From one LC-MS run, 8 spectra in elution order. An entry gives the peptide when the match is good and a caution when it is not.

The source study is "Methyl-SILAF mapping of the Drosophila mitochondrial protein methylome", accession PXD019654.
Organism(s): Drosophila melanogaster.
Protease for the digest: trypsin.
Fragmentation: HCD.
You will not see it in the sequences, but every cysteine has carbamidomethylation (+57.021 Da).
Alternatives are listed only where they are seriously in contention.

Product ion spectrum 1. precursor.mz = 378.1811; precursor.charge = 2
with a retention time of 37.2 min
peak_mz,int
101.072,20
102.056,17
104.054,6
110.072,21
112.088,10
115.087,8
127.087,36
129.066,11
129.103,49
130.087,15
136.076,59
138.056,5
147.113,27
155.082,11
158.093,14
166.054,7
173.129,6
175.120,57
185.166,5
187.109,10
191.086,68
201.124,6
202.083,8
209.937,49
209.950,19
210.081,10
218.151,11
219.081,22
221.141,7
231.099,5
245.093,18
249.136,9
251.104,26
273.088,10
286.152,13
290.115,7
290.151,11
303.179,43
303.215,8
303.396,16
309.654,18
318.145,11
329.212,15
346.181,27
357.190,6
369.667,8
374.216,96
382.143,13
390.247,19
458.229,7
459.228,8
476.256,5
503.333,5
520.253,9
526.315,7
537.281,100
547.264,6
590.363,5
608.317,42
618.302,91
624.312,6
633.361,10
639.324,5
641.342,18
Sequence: M(+15.99)AYAGAR (0.99)
Elemental formula: C31H50N10O10S | Precursor mass error: +5.9 ppm | Bond coverage: 5 of 6 | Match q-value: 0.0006 | Organism: Drosophila melanogaster | Termini: one end was not made by the enzyme | Order not fixed by the main ion series: G5-A6
Marked peaks: 101.072: int AG-CO; 104.054: immonium M; 112.088: immonium R-NH3; 129.066: int AG; 136.076: immonium Y; 155.082: b2-CH4SO; 158.093: y1-NH3; 175.120: y1; 191.086: a2; 219.081: b2; 286.152: y3-NH3; 303.179: y3; 318.145: b3-CH4SO; 346.181: precursor-CH4SO^2+; 357.190: y4-NH3; 369.667: precursor-NH3^2+; 374.216: y4; 382.143: b3; 520.253: y5-NH3; 537.281: y5; 608.317: y6

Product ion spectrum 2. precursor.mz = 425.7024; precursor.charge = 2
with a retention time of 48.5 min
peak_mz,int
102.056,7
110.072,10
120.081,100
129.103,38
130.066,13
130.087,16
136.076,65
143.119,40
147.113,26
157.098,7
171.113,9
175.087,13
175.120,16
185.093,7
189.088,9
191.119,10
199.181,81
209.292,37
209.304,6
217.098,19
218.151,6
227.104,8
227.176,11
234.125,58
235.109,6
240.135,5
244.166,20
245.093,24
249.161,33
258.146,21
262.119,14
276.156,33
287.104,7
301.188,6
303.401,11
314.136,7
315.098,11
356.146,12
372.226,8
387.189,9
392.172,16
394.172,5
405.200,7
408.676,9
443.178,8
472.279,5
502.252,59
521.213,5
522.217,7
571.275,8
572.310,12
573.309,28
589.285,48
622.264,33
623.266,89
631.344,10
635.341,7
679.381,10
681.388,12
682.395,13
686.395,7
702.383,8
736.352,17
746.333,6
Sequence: NFSPEEK (0.99)
Elemental formula: C37H55N9O14 | Precursor mass error: +4.0 ppm | Bond coverage: 6 of 6 | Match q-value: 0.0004 | Organism: Drosophila melanogaster | Termini: one end was not made by the enzyme | Order not fixed by the main ion series: none
Marked peaks: 102.056: immonium E; 120.081: immonium F; 129.103: y1-H2O; 130.087: y1-NH3; 147.113: y1; 234.125: a2; 245.093: b2-NH3; 258.146: y2-H2O; 262.119: b2; 276.156: y2; 314.136: int SPE; 356.146: int PEE; 387.189: y3-H2O; 405.200: y3; 443.178: int SPEE; 502.252: y4; 571.275: y5-H2O; 589.285: y5; 736.352: y6

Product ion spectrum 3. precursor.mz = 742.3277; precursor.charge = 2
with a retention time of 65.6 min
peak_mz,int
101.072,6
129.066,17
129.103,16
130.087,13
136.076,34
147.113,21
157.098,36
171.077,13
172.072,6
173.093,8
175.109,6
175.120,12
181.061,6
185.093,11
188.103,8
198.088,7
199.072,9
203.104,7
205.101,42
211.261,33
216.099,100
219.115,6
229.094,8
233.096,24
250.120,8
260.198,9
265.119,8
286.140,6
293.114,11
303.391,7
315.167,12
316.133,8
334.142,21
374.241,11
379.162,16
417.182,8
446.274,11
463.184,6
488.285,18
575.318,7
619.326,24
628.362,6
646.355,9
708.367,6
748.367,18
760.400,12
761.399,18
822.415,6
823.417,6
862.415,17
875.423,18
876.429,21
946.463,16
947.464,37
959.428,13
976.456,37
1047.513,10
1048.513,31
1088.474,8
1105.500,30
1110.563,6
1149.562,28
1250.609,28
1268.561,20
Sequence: TNYENNEMNNIK (0.99)
Elemental formula: C60H94N18O24S | Precursor mass error: -0.0 ppm | Bond coverage: 10 of 11 | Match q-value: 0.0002 | Organism: Drosophila melanogaster | Termini: one end was not made by the enzyme | Order not fixed by the main ion series: T1-N2
Marked peaks: 129.103: y1-H2O; 130.087: y1-NH3; 136.076: immonium Y; 147.113: y1; 188.103: a2; 198.088: b2-H2O; 199.072: b2-NH3; 216.099: b2; 260.198: y2; 374.241: y3; 379.162: b3; 488.285: y4; 619.326: y5; 748.367: y6; 862.415: y7; 959.428: y8-NH3; 976.456: y8; 1088.474: y9-NH3; 1105.500: y9; 1268.561: y10

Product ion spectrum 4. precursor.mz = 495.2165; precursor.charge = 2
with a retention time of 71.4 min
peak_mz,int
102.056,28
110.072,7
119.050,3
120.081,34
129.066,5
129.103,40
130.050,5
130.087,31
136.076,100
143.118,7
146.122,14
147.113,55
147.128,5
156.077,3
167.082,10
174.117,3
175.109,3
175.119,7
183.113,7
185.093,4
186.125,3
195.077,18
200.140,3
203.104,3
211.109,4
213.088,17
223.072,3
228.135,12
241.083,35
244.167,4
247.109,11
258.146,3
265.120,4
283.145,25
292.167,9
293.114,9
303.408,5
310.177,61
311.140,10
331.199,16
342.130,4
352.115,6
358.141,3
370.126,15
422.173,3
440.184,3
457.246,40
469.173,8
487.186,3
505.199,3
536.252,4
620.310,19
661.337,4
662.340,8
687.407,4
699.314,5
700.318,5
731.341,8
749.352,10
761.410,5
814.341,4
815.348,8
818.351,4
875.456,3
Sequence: EE(-18.01)EYFYK (0.55); or E(-18.01)EEYFYK (0.35)
Same sequence; the site is what is uncertain.
Marked peaks under the best match: 102.056: a1; 120.081: immonium F; 129.103: y1-H2O; 130.087: y1-NH3; 136.076: immonium Y; 147.113: y1; 213.088: a2; 223.072: b2-H2O; 241.083: b2; 265.120: int EY-CO; 283.145: int YF-CO; 292.167: y2-H2O; 293.114: int EY; 310.177: y2; 311.140: int YF; 342.130: a3; 352.115: b3-H2O; 370.126: b3; 422.173: int EYF-H2O; 440.184: int EYF; 457.246: y3; 620.310: y4; 731.341: y5-H2O; 749.352: y5

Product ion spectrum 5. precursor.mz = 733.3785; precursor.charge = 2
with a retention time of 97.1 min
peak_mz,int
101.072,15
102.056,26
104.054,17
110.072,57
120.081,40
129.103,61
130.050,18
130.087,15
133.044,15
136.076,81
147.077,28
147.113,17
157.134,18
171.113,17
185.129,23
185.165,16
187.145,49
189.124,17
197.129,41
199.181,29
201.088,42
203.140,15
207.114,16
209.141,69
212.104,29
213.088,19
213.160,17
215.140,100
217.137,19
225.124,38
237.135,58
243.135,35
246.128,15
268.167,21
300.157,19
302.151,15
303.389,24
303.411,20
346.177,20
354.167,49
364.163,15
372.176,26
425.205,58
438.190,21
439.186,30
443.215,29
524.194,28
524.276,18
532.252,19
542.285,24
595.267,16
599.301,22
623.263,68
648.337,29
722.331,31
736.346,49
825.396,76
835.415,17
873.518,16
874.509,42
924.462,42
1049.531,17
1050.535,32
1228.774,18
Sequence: ELEAVVPEHCVIA (0.99)
Elemental formula: C64H104N16O21S | Precursor mass error: +9.7 ppm | Bond coverage: 7 of 12 | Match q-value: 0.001 | Organism: Drosophila melanogaster | Termini: one end was not made by the enzyme | Order not fixed by the main ion series: E1-L2, P7-E8, H9-V11, I12-A13
Marked peaks: 102.056: a1; 110.072: immonium H; 133.044: immonium C(cam); 185.129: y2-H2O; 203.140: y2; 215.140: a2; 225.124: b2-H2O; 243.135: b2; 300.157: int EAV; 354.167: b3-H2O; 364.163: int PEH; 372.176: b3; 425.205: b4-H2O; 443.215: b4; 524.194: int PEHC; 524.276: b5-H2O; 542.285: b5; 599.301: y5; 623.263: int PEHCV; 736.346: int PEHCVI; 825.396: y7; 924.462: y8

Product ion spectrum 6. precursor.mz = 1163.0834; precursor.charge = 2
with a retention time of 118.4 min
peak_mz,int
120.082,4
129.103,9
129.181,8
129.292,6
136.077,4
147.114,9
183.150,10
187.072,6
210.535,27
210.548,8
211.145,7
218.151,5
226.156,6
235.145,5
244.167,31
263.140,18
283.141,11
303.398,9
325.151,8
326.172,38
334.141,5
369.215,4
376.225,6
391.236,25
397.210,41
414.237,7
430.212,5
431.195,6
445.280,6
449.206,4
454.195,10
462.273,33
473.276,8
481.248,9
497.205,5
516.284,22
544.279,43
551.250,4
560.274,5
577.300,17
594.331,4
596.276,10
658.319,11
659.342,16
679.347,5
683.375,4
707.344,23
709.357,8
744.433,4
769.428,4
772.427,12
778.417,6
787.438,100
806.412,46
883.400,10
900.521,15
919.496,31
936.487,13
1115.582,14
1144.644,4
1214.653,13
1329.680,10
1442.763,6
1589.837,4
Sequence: LN(-17.03)GGEPANFLDVGGGVREDQVAK (0.35)
Marked peaks: 120.082: immonium F; 129.103: y1-H2O; 147.114: y1; 218.151: y2; 325.151: b4; 445.280: y4; 454.195: b5; 551.250: b6; 883.400: b9; 936.487: y18^2+; 1115.582: y11; 1214.653: y12; 1329.680: y13; 1442.763: y14; 1589.837: y15

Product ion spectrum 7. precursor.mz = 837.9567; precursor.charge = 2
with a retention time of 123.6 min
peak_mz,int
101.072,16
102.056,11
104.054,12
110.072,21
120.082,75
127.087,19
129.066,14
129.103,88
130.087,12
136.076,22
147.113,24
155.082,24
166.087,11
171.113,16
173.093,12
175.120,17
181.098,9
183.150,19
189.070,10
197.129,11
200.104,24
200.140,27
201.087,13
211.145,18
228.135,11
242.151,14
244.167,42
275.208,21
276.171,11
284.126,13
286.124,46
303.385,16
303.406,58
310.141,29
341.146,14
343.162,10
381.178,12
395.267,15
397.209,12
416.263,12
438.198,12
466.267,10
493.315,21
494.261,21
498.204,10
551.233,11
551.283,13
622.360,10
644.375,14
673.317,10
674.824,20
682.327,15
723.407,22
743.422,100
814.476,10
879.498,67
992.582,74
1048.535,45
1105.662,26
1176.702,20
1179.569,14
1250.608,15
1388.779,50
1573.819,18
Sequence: MGPPDAILGVTEAFKK isolated at M+1 (0.99)
Elemental formula: C76H124N18O22S | Bond coverage: 11 of 15 | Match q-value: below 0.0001 | Order not fixed by the main ion series: M1-G2, P4-D5, G9-V10, A13-F14
Marked peaks: 102.056: immonium E; 104.054: immonium M; 120.082: immonium F; 127.087: int GP-CO; 129.103: y1-H2O; 130.087: y1-NH3; 147.113: y1; 155.082: int GP; 171.113: int LG; 173.093: int EA-CO; 189.070: b2; 201.087: int EA; 275.208: y2; 276.171: int FK; 284.126: int PDA; 286.124: b3; 310.141: int PPD; 381.178: int PPDA; 397.209: int PDAI; 493.315: y4; 494.261: int PPDAI; 498.204: b5; 551.233: b6-H2O; 622.360: y5; 682.327: b7; 723.407: y6; 743.422: y14^2+; 879.498: y8; 992.582: y9; 1105.662: y10; 1176.702: y11; 1388.779: y13

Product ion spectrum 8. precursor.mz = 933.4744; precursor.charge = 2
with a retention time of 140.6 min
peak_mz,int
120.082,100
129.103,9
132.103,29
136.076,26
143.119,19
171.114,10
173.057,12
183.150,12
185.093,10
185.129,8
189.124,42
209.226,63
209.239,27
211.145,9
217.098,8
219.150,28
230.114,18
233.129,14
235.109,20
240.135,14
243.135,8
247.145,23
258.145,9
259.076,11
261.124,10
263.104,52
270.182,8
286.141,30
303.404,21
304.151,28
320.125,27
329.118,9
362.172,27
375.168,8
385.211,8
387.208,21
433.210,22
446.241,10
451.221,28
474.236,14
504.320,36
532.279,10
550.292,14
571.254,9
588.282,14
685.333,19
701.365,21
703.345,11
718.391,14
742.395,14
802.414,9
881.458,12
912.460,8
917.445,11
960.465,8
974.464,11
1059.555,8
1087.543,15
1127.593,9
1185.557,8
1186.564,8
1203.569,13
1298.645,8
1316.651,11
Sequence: GATPYGGVNLTDGIVFDGL (0.90)
Elemental formula: C84H128N20O28 | Precursor mass error: +7.3 ppm | Bond coverage: 8 of 18 | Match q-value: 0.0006 | Organism: Drosophila melanogaster | Termini: one end was not made by the enzyme | Order not fixed by the main ion series: G1-T3, P4-V8, N9-G13
Marked peaks: 120.082: immonium F; 132.103: y1; 136.076: immonium Y; 171.114: y2-H2O; 189.124: y2; 230.114: b3; 270.182: int GIV; 286.141: y3-H2O; 304.151: y3; 320.125: int FDG; 362.172: int TPY; 375.168: int PYGG; 385.211: int DGIV; 433.210: y4-H2O; 451.221: y4; 474.236: int PYGGV; 532.279: y5-H2O; 550.292: y5; 588.282: int PYGGVN; 685.333: b8-H2O; 703.345: b8; 912.460: b10-H2O; 1185.557: b13-H2O; 1186.564: b13-H2O 13C; 1203.569: b13; 1298.645: b14-H2O; 1316.651: b14